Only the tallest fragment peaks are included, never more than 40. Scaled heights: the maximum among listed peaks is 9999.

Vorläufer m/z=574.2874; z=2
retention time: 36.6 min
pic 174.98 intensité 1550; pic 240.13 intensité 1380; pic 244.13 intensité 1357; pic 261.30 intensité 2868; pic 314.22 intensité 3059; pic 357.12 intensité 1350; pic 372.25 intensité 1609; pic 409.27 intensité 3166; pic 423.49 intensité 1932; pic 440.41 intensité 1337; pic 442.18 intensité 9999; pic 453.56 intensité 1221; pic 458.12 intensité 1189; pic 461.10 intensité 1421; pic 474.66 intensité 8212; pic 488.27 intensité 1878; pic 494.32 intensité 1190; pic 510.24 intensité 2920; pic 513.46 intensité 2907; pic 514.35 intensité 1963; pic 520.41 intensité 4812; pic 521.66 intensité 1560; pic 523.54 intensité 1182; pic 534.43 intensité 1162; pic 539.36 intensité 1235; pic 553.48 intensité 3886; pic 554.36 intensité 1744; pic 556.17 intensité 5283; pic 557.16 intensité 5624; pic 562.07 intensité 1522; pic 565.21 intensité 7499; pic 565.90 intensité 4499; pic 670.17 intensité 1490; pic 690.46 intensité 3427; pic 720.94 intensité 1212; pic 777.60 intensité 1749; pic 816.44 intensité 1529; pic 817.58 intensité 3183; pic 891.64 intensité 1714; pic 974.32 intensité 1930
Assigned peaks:
240.13: b(3)-H2O+
423.49: y(3)+
440.41: b(5)-H2O+
520.41: y(4)+
553.48: b(6)-H2O+
554.36: b(6)-H2O+ M+1
565.21: prec-H2O++
690.46: y(6)+
777.60: y(7)+
Matches: {"GAEISLGPEM(+15.99)K": "almost certain"}
Molecular formula: C48H82N12O18S | Precursor mass error: +1.0 ppm | Bond coverage: 4 of 10 | Measured neutral mass: 1146.560 Da

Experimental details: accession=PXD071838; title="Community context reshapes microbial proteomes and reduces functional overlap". Proteolysis: trypsin. For these spectra the fragmentation method was CID. Fragment tolerance: 0.5 m/z.